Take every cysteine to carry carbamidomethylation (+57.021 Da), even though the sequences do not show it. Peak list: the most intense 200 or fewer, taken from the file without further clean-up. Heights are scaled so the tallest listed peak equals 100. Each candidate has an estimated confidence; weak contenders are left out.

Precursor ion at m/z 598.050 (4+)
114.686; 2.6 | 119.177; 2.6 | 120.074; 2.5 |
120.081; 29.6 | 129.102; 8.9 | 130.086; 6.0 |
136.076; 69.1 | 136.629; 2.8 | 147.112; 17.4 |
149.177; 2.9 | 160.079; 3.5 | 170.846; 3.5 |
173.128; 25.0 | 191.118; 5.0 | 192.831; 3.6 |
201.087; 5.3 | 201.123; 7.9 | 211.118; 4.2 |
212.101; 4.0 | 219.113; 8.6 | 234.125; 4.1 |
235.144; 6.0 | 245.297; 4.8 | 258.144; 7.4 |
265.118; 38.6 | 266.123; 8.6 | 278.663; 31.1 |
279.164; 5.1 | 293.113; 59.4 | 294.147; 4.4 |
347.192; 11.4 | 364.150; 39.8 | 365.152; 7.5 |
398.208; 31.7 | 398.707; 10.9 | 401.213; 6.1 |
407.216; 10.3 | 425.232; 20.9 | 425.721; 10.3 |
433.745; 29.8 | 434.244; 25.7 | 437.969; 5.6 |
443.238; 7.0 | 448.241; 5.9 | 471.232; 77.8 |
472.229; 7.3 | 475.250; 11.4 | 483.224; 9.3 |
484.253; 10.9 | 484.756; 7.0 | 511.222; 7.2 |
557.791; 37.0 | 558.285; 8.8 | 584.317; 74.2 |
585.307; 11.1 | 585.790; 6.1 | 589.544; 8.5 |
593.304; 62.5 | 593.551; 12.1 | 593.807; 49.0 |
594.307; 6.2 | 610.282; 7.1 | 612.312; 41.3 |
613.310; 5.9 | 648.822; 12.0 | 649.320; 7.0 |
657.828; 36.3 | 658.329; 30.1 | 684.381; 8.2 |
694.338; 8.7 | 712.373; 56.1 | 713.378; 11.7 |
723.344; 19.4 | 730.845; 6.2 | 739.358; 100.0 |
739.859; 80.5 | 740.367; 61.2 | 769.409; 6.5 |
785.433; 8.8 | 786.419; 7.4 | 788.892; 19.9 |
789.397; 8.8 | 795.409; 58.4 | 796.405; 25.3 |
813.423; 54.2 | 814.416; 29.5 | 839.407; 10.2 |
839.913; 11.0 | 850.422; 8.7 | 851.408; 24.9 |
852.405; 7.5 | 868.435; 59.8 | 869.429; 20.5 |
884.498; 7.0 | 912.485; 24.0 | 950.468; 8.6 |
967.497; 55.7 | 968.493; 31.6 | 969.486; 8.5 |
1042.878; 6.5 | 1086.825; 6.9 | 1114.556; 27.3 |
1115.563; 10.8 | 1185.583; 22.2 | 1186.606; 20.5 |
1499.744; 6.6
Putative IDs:
1. ARNELQTVYEAFVQQHQAEK (prob. 90%)
Molecular formula: C104H161N31O34 | Backbone bonds with an ion: 14 of 19 | Protein's organism: Homo sapiens
Explained peaks: 147.112 is y1; 347.192 is y3; 475.250 is y4; 612.312 is y5; 868.435 is y7; 967.497 is y8; 484.253 is y8(2+); 1114.556 is y9; 557.791 is y9(2+); 593.304 is y10(2+); 657.828 is y11(2+); 739.358 is y12(2+); 788.892 is y13(2+); 839.407 is y14(2+); 471.232 is b4; 584.317 is b5; 712.373 is b6; 813.423 is b7; 407.216 is b7(2+); 912.485 is b8; 129.102 is y1-H2O; 130.086 is y1-NH3; 258.144 is y2-H2O; 723.344 is y6-NH3; 850.422 is y7-H2O; 851.408 is y7-NH3; 950.468 is y8-NH3; 648.822 is y11-H2O(2+); 730.845 is y12-NH3(2+); 211.118 is b2-NH3; 795.409 is b7-H2O; 398.208 is b7-H2O(2+); 448.241 is b8-NH3(2+); 443.238 is a4; 684.381 is a6; 884.498 is a8; 593.551 is precursor-H2O(4+); 173.128 is int. TV-CO; 191.118 is int. AF-CO; 201.087 is int. EA; 201.123 is int. TV; 219.113 is int. AF; 265.118 is int. YE-CO; 266.123 is int. QH; 293.113 is int. YE; 364.150 is int. YEA; 511.222 is int. YEAF; 120.081 is immonium F; 136.076 is immonium Y; 365.152 is int. YEA 13C; 398.707 is b7-H2O(2+) 13C; 484.756 is y8(2+) 13C; 593.807 is y10(2+) 13C; 594.307 is y10(2+) 13C2; 613.310 is y5 13C; 649.320 is y11-H2O(2+) 13C; 658.329 is y11(2+) 13C; 713.378 is b6 13C; 739.859 is y12(2+) 13C; 740.367 is y12(2+) 13C2; 789.397 is y13(2+) 13C; 796.405 is b7-H2O 13C; 839.913 is y14(2+) 13C; 852.405 is y7-NH3 13C; 968.493 is y8 13C; 1115.563 is y9 13C

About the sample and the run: Species of origin: Homo sapiens. Proteolytic enzyme: trypsin. The method of fragmentation was HCD.